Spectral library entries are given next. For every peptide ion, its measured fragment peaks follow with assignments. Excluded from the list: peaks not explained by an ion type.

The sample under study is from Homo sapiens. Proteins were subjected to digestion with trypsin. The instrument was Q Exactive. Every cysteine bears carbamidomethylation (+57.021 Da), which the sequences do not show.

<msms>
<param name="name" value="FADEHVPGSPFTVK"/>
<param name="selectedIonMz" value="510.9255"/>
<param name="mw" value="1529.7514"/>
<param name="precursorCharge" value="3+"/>
<mz_array>931.527 832.457 814.446 735.404 699.312 678.383 600.242 591.351 587.281 572.247 486.234 481.204 453.173 416.732 382.136 366.177 364.125 347.229 300.624 267.109 249.098 237.135 219.113 209.139 201.123 191.118 173.128 155.082 147.113 130.086 129.103 120.081 110.072</mz_array>
<intensity_array>6 56 4 10 3 4 17 12 3 11 5 5 14 11 23 3 3 4 5 8 5 4 5 4 4 18 4 5 8 7 8 100 25</intensity_array>
<ann>"y9+" "y8+" "y8-H2O+" "y7+" "b6+" "y6+" "b5+" "y5+" "int(PGSPFT)" "a5+" "int(PGSPF)" "int(DEHV)" "int(ADEH)" "y8++" "int(DEH)" "int(EHV)" "int(DEH-H2O)" "y3+" "b5++" "int(EH)" "int(EH-H2O)" "int(HV)" "b2+" "int(HV-CO)" "int(TV)" "a2+" "int(TV-CO)" "int(PG)" "y1+" "y1-NH3+" "y1-H2O+" "Imm-F" "Imm-H"</ann>
</msms>
ID confidence: 0.99

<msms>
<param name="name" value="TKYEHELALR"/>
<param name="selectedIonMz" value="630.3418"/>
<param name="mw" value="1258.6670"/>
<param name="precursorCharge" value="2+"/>
<mz_array>1030.532 1013.508 901.443 867.470 849.456 738.427 721.402 659.316 621.336 601.367 579.817 522.256 515.770 472.324 434.238 430.171 425.232 421.210 393.213 375.202 369.716 359.241 288.203 267.109 230.150 213.124 212.140 185.129 175.119 158.092 136.076 112.088 110.072</mz_array>
<intensity_array>100 5 2 44 6 52 2 4 5 24 14 3 25 17 2 5 6 2 13 5 20 8 5 5 22 3 7 4 29 2 4 2 9</intensity_array>
<ann>"y8+" "y8-NH3+" "b7+" "y7+" "y7-H2O+" "y6+" "y6-NH3+" "b5+" "precursor-H2O++" "y5+" "y9++" "b4+" "y8++" "y4+" "y7++" "int(YEH)" "y7-H2O++" "int(KYE)" "b3+" "b3-H2O+" "y6++" "y3+" "y2+" "int(EH)" "b2+" "b2-NH3+" "b2-H2O+" "int(LA)" "y1+" "y1-NH3+" "Imm-Y" "Imm-R-NH3" "Imm-H"</ann>
</msms>
ID confidence: 0.99

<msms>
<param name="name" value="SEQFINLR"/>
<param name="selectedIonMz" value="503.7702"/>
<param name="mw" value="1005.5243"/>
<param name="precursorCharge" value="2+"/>
<mz_array>901.485 790.458 773.432 662.399 515.330 498.305 402.246 385.219 375.203 345.141 341.218 327.131 288.203 228.135 217.082 200.139 189.087 175.119 158.093 120.081 102.055 101.072</mz_array>
<intensity_array>7 87 27 100 50 6 40 14 5 15 18 5 12 9 41 7 67 22 4 22 7 40</intensity_array>
<ann>"y7-H2O+" "y6+" "y6-NH3+" "y5+" "y4+" "y4-NH3+" "y3+" "y3-NH3+" "int(FIN)" "b3+" "int(INL)" "b3-H2O+" "y2+" "int(IN)" "b2+" "int(IN-CO)" "a2+" "y1+" "y1-NH3+" "Imm-F" "Imm-E" "Imm-Q"</ann>
</msms>
ID confidence: 0.99

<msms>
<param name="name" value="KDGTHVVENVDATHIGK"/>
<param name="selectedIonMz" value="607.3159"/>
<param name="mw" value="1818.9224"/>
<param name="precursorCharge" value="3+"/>
<mz_array>1182.612 1083.543 980.481 954.499 840.458 741.390 737.397 638.328 626.364 539.258 522.229 490.744 482.232 454.277 433.723 425.178 411.163 369.200 343.160 319.667 317.218 270.133 204.134 186.124 147.113 129.103 110.072</mz_array>
<intensity_array>16 29 26 21 20 82 16 47 30 75 12 36 17 21 19 25 12 24 16 29 24 28 33 12 15 55 100</intensity_array>
<ann>"y11+" "y10+" "b9+" "y9+" "y8+" "y7+" "b7+" "b6+" "y6+" "b5+" "b5-NH3+" "b9++" "b9-NH3++" "y4+" "b8++" "int(DATH)" "int(DGTH)" "b7++" "int(VEN)" "b6++" "y3+" "b5++" "y2+" "y2-H2O+" "y1+" "y1-H2O+" "Imm-H"</ann>
</msms>
ID confidence: 0.99